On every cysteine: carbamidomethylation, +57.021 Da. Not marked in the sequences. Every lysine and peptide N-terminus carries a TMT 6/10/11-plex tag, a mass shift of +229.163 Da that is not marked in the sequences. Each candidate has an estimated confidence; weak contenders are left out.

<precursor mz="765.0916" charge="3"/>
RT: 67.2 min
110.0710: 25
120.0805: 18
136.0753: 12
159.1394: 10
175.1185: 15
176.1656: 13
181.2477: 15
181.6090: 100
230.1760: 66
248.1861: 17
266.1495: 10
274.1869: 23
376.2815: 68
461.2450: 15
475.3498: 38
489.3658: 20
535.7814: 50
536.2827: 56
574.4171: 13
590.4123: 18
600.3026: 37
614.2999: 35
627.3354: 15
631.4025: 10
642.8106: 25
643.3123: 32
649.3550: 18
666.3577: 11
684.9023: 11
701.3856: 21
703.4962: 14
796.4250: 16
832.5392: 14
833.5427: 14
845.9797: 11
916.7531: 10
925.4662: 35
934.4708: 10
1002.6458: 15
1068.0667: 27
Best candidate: ANPDM[+15.9949]SAMVEGIELTLK (prob. 45%) or ANPDMSAM[+15.9949]VEGIELTLK (prob. 40%)
Protein: Protein GrpE (grpE, Q7ABI1)
Protein positions: 112-128
Measured neutral mass: 2292.253 Da
Assigned peaks, assuming the first: y1 (376.28); y2 (489.37); y3 (590.41); b4 (627.34); y4 (703.50); y5 (832.54); y5 isotope (833.54); y7 (1002.65)

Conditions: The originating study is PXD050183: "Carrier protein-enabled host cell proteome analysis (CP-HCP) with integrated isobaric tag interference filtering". The sample comes from Escherichia coli. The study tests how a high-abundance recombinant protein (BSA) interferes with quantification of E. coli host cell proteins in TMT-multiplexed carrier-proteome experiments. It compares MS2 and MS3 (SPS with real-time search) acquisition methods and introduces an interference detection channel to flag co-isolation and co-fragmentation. Experimental condition: strain: DH5-alpha; material: cell lysate digest; medium: LB broth. Digest: trypsin. How were the spectra acquired? On Orbitrap Fusion, using HCD.